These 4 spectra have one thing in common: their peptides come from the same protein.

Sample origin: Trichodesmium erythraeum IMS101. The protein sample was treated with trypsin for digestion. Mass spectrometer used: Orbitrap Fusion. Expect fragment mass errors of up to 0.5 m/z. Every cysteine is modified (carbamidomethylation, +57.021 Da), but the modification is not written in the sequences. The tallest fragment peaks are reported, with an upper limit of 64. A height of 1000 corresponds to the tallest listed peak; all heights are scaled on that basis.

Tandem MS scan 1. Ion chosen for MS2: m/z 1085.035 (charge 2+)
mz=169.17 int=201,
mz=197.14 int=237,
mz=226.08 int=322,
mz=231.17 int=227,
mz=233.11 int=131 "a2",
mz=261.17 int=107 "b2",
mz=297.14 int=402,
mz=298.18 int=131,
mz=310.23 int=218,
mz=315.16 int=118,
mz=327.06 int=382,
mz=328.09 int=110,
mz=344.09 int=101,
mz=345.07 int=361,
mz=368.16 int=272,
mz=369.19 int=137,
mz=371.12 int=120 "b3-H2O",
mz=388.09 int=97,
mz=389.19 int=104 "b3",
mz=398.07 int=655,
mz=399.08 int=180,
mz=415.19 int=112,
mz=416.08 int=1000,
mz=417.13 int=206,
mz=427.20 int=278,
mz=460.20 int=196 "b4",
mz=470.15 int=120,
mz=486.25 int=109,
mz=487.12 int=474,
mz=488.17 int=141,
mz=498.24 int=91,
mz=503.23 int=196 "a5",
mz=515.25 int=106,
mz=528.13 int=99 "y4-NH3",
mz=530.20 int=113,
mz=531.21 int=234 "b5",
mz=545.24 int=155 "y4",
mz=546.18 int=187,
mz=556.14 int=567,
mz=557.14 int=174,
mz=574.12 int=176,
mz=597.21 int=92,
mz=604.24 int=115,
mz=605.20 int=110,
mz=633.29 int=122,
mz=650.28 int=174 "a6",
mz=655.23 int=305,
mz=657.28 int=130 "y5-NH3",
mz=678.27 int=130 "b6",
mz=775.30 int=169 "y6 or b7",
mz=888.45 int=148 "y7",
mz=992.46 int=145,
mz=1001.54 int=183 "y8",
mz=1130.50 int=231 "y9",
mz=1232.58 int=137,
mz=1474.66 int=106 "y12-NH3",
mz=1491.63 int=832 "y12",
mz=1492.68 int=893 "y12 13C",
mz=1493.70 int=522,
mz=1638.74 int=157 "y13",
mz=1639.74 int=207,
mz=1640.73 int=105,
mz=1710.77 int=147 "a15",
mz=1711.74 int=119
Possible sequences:
  YPQAAFPYTELLTENQQR [99%]

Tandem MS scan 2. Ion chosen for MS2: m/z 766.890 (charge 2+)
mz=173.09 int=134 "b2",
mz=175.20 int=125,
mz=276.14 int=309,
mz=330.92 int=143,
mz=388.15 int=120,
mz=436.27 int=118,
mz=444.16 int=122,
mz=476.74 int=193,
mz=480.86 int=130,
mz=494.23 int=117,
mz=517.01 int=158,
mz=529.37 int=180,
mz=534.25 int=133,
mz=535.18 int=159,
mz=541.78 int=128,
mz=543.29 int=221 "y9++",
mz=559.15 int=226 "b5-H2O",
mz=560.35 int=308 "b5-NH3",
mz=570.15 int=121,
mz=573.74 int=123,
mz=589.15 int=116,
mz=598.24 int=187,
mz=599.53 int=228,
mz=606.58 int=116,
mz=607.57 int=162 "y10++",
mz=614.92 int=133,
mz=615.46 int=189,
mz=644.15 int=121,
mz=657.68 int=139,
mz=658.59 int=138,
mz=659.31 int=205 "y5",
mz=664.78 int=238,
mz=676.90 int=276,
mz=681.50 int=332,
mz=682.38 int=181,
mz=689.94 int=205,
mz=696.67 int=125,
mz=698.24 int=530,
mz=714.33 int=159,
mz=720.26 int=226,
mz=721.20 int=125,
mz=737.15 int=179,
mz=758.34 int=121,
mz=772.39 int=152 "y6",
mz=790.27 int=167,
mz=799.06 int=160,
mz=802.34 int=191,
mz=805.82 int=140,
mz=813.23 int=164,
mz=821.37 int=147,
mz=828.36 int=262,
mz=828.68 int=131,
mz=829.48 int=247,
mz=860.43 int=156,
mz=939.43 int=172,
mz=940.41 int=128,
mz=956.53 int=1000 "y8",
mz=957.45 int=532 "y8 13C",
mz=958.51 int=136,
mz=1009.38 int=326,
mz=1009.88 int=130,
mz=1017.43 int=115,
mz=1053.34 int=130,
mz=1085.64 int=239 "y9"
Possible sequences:
  GDFQEPSILENRK [98%]

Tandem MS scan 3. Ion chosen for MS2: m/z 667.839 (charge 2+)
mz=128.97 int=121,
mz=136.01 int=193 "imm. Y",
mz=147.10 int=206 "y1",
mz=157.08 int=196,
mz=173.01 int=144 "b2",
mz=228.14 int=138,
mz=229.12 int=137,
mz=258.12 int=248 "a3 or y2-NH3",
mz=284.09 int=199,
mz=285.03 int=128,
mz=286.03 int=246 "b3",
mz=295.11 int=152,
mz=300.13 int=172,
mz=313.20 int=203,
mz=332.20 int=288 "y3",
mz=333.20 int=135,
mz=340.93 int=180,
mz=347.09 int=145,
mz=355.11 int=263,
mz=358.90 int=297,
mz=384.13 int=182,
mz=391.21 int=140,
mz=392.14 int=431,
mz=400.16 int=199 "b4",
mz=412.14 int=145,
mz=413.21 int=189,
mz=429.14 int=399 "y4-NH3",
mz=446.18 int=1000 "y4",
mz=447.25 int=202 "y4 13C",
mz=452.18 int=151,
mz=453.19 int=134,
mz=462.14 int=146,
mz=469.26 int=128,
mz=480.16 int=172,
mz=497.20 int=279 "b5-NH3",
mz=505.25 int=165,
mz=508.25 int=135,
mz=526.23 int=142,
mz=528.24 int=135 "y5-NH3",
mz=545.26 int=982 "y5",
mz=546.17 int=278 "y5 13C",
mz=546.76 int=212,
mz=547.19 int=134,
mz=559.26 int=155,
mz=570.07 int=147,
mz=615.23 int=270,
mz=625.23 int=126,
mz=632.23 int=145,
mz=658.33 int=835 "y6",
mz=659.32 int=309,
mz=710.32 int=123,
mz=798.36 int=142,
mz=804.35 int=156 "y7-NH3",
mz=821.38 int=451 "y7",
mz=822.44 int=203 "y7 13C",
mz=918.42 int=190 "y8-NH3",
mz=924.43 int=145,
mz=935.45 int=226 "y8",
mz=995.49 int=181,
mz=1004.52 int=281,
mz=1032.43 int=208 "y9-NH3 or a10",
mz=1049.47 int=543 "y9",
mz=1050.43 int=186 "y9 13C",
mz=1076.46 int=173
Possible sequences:
  DGINNYLVNGQK [99%]

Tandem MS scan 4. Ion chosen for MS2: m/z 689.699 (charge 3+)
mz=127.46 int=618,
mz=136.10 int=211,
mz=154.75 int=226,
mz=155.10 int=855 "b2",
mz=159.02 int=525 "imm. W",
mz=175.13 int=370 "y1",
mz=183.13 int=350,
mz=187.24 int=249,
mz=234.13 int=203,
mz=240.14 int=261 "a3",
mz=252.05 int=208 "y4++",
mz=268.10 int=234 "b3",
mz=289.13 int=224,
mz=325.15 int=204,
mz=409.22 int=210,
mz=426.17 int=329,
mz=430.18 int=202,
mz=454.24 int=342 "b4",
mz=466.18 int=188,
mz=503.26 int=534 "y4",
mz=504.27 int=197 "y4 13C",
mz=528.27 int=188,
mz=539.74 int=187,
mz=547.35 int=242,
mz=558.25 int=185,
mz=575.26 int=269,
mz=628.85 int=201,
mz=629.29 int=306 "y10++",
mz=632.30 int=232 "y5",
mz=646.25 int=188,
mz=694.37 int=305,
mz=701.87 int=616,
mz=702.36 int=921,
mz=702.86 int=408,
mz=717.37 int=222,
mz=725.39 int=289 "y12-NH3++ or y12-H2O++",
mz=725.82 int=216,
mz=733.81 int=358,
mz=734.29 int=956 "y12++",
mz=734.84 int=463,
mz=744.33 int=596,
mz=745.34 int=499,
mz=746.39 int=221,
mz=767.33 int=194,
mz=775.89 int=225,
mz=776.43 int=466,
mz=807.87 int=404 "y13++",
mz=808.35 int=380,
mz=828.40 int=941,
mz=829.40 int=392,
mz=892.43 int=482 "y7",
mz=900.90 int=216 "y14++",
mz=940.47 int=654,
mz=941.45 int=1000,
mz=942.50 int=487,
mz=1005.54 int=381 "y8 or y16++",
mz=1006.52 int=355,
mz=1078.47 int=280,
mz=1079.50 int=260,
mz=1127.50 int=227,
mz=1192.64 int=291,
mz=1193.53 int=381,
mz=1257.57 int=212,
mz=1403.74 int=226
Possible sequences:
  GPIWFPINHLM(+15.99)IESLQR [99%]

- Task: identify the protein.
  Uncharacterized protein (Tery_1943, Q113X7).

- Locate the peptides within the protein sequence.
  YPQAAFPYTELLTENQQR (138-155), DGINNYLVNGQK (281-292), GDFQEPSILENRK (393-405), GPIWFPINHLMIESLQR (770-786).

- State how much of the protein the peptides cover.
  covered=60; length=891 residues; coverage=7%